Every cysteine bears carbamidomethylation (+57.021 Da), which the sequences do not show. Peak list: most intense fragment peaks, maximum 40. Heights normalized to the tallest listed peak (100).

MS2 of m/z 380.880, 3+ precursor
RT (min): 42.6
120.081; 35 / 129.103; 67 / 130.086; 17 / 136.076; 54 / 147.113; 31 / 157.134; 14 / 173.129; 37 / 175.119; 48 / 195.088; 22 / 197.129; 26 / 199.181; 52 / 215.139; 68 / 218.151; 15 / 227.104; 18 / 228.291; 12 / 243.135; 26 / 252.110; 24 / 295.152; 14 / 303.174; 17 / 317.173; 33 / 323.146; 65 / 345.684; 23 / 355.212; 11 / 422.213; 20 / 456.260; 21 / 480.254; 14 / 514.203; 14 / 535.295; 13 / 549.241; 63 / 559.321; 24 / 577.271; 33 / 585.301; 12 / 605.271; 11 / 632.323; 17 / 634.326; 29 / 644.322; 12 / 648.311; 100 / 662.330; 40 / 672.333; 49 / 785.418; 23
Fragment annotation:
y1 147.113
y2 218.151
y3 355.212
y4 456.260
y5 585.301
y6 672.333
y7 785.418
y1-H2O 129.103
y1-NH3 130.086
a2 199.181
Candidate peptides:
1. IIELSETHAK (prob. 99%)
Mods: none; Molecular formula: C50H85N13O17; Monoisotopic mass: 1139.6186 Da; Cleavages seen: 7 of 9; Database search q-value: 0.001; Measured neutral mass: 1139.618 Da

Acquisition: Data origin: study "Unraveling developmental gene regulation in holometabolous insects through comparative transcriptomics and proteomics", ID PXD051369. The specimen is from Bombyx mori. The sample: material: whole animal; time: pupa, day 3 post-pupation; stage: pupa. Digested with trypsin. The instrument in this experiment was Orbitrap Exploris 480; ions were fragmented by HCD.